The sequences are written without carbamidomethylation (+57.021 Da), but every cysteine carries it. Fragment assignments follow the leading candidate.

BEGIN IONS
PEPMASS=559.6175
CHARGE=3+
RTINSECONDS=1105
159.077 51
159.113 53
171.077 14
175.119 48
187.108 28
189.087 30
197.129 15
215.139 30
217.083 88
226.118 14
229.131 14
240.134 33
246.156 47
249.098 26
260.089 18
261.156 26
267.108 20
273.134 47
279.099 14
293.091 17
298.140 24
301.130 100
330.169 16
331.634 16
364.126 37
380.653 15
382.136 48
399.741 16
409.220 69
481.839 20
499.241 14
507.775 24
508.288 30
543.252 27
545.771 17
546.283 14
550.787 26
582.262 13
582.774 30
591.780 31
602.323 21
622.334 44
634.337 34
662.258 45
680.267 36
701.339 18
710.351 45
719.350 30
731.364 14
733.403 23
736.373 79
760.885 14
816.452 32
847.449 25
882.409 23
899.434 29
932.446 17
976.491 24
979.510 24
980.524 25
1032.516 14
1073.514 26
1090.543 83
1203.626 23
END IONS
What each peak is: b2 = 159.077 | b3-H2O = 240.134 | y9++ = 545.771 | y10++ = 602.323 | y5 = 634.337 | b7 = 701.339 | y12++ = 710.351 | y6 = 733.403 | y7 = 847.449 | y8 = 976.491 | y9-NH3 = 1073.514 | y9 = 1090.543 | y10 = 1203.626
Best match: ASVSEINENVEETKK 0.99
Mods: none; Share of listed intensity explained: 21%; Backbone bonds with an ion: 8 of 14; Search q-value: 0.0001; Precursor neutral mass: 1675.831 Da; Order not fixed by the main ion series: A1-S2, S4-E5, E11-K15

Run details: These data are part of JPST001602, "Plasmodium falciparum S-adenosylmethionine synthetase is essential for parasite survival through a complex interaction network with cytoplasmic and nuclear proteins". Sample conditions: organism: Plasmodium falciparum; strain: NF54; extract: streptavidin pull-down of biotinylated proteins; method: nanoLC-MS/MS Orbitrap Exploris 480 DDA positive mode. Digestion: trypsin. Dissociation method: HCD.